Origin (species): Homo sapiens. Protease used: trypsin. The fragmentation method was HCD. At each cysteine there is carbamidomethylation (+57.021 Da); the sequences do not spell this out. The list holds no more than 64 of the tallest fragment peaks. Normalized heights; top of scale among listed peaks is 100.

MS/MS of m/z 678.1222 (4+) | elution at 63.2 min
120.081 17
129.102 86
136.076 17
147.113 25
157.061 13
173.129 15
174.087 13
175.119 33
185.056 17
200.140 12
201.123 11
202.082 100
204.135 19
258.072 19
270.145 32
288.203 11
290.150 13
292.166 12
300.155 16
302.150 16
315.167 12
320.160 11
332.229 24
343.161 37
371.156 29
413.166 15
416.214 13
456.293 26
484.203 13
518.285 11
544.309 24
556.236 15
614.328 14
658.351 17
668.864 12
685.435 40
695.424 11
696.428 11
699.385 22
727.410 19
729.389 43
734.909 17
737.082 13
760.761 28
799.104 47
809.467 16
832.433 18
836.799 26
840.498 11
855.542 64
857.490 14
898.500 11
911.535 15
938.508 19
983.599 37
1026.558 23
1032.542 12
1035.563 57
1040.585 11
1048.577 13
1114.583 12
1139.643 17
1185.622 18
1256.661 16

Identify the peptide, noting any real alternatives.
SNIDALLSRLEQIAAEQKANPDGKK, near certain, 99%

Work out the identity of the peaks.
147.113	y1
332.229	y3
544.309	y5
658.351	y6
729.389	y7
857.490	y8
1114.583	y10
1185.622	y11
1256.661	y12
1048.577	y19++
699.385	y19+++
737.082	y20+++
760.761	y21+++
799.104	y22+++
836.799	y23+++
202.082	b2
315.167	b3
1026.558	b19++
129.102	y1-H2O
185.056	b2-NH3
413.166	b4-NH3
484.203	b5-NH3
174.087	a2
300.155	internal-IDA
343.161	internal-NID

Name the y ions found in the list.
y1, y3, y5, y6, y7, y8, y10, y11, y12, y19, y20, y21, y22 and y23.

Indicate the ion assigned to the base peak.
The signal at m/z 202.082 is annotated b2: the first 2 residues (SN), charge 1+.